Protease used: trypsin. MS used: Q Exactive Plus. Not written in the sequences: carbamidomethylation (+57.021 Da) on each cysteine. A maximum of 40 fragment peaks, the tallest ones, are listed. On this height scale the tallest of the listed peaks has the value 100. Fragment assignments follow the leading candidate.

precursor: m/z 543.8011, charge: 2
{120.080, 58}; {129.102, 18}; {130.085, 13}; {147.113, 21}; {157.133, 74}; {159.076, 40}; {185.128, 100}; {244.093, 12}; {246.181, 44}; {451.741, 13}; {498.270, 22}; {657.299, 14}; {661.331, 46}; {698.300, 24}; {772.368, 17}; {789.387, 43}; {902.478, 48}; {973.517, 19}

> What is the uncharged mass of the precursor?
Applying (m/z − 1.00728) × 2 yields 1085.588 Da.

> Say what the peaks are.
147.113  y1
246.181  y2
498.270  y4
661.331  y5
789.387  y6
902.478  y7
451.741  y7++
973.517  y8
185.128  b2
129.102  y1-H2O
130.085  y1-NH3
772.368  y6-NH3
157.133  a2

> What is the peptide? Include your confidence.
IALQYHDVK - 0.99